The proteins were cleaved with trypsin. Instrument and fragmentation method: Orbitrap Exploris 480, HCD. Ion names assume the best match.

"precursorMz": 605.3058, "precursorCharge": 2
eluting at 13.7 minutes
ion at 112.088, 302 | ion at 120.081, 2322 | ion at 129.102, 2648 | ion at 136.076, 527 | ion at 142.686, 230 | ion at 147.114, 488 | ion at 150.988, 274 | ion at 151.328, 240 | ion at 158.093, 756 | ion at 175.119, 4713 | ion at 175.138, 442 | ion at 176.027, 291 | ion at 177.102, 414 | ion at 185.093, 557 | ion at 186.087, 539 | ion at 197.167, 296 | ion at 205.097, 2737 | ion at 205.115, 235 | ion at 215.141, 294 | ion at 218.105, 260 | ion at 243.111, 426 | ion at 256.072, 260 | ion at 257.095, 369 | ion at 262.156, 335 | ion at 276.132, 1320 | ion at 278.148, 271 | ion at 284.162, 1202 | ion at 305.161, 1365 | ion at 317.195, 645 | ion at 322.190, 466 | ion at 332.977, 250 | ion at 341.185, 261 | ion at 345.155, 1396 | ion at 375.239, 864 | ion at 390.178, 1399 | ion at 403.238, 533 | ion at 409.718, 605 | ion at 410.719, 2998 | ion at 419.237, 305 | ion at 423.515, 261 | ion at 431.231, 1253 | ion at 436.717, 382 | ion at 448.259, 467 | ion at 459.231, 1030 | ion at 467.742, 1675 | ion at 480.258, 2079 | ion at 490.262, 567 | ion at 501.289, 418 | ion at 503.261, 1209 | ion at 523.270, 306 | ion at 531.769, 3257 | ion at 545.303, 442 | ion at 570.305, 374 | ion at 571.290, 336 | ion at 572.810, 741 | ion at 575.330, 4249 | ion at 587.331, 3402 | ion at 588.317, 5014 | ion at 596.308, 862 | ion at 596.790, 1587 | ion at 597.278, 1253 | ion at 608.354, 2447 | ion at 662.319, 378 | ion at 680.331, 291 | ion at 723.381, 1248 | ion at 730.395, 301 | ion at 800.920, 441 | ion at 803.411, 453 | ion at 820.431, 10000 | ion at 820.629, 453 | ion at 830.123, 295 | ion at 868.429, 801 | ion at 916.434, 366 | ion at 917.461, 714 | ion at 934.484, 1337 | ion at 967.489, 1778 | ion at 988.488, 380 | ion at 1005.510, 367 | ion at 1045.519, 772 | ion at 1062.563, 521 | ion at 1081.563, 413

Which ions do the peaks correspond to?
112.088: imm. R-NH3
120.081: imm. F
136.076: imm. Y
158.093: y1-NH3
175.119: y1
177.102: a2
186.087: internal AN
205.097: b2
243.111: internal GAN
276.132: b3
317.195: y3
341.185: internal PDK
390.178: b4
410.719: y7++
459.231: y8-NH3++
467.742: y8++
480.258: y4
503.261: y9++
531.769: y10++
596.790: prec-NH3++
608.354: y5
723.381: y6
803.411: y7-NH3
820.431: y7
934.484: y8
988.488: y9-NH3
1005.510: y9

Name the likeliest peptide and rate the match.
FGANPDKYAAR
Certainty: very strong, 99%

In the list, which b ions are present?
b2, b3 and b4.